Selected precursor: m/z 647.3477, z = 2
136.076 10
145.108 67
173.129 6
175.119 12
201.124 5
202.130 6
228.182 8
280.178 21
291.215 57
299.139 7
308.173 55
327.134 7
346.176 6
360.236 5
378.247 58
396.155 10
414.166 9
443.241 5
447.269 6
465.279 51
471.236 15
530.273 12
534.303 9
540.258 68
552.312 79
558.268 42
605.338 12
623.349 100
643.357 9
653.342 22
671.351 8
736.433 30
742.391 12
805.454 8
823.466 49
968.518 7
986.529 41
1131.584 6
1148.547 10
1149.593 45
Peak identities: 291.215 y1 +K[+144.1021]; 378.247 y2 +S; 465.279 y3 +S; 552.312 y4 +S; 623.349 y5 +A; 736.433 y6 +I; 823.466 y7 +S; 986.529 y8 +Y; 308.173 b1 +[+144.1021]-Y; 471.236 b2 +Y; 558.268 b3 +S; 671.351 b4 +I; 742.391 b5 +A; 360.236 y2-18; 447.269 y3-18; 534.303 y4-18; 605.338 y5-18; 805.454 y7-18; 968.518 y8-18; 540.258 b3-18; 653.342 b4-18; 280.178 a1; 443.241 a2; 530.273 a3; 643.357 a4; 173.129 internal SI-28; 201.124 internal SI; 136.076 immonium Y; 145.108 tag ion
Candidates, best first:
- [+144.1021]-YYSIASSSK[+144.1021], probability 0.99
Molecular formula: C53[13C]6H92N12[15N]2O18
Backbone bonds with an ion: 8 of 8
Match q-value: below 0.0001
Protein's organism: Mus musculus

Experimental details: The sample was taken from Mus musculus. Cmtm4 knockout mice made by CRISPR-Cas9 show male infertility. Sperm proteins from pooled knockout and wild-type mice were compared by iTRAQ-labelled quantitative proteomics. Conditions of this sample: material: sperm; itraq mix: Cmtm4 knockout and wild type. Digest: trypsin. What were the spectra measured on? Q Exactive.